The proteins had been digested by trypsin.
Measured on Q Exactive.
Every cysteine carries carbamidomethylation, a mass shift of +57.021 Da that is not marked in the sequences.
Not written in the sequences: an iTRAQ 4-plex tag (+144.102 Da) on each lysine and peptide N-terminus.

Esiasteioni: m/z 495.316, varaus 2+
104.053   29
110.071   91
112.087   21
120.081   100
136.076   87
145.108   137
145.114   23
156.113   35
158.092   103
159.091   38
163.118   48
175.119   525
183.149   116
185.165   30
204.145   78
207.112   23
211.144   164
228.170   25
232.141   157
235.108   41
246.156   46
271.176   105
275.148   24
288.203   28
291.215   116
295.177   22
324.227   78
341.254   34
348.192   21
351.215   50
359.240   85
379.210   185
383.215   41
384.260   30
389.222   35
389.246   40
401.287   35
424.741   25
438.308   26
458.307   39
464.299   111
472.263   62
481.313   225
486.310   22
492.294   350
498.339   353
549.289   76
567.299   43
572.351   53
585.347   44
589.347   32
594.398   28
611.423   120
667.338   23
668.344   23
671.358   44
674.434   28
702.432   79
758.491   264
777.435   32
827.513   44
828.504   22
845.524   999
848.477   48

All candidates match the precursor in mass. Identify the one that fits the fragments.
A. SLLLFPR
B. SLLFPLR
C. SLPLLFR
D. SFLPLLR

D (SFLPLLR).

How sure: high, 95%
Other contenders: SFIPLLR [very low, 5%]
Ion assignments under the best match:
112.087	imm R-NH3
120.081	imm F
145.108	tag ion
158.092	y1-NH3
175.119	y1
183.149	int. LP-CO
204.145	a1
211.144	int. LP
232.141	b1
271.176	y2-NH3
288.203	y2
324.227	int. LPL
351.215	a2
379.210	b2
384.260	y3-NH3
401.287	y3
464.299	a3
481.313	y4-NH3
486.310	precursor-H2O++
492.294	b3
498.339	y4
589.347	b4
594.398	y5-NH3
611.423	y5
674.434	a5
702.432	b5
758.491	y6